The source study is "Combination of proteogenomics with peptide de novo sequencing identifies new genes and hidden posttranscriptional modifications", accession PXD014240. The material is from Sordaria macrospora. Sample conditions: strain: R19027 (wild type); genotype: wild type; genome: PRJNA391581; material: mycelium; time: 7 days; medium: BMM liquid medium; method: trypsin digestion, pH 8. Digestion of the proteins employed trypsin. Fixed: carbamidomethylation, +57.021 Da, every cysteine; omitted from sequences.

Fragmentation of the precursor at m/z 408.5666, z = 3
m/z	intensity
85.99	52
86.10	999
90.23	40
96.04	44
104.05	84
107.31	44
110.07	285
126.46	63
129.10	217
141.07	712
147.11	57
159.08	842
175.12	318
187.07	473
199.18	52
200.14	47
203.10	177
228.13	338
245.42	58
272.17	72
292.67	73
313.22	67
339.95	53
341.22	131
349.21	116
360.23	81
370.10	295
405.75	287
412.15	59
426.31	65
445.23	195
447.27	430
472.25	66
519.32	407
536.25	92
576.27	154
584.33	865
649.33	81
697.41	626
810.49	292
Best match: GEGGILLHSGKR 0.99
Modified residues: none; Formula: C52H90N18O16; Calculated monoisotopic mass: 1222.6782 Da; Precursor mass error: -0.2 ppm; Explained intensity: 70%; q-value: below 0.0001; Protein match: Fumarate reductase (SMACR_07424, A0A8S8ZMB7); Position in protein: 359-370; Taxon: Sordaria macrospora
Annotation: 86.10 immonium L/I, 110.07 immonium H, 159.08 a2+, 175.12 y1+, 187.07 b2+, 228.13 internal GGI, 292.67 y5++, 341.22 internal GGIL, 349.21 y6++, 360.23 y3+, 405.75 y7++, 447.27 y4+, 519.32 y10++, 584.33 y5+, 697.41 y6+, 810.49 y7+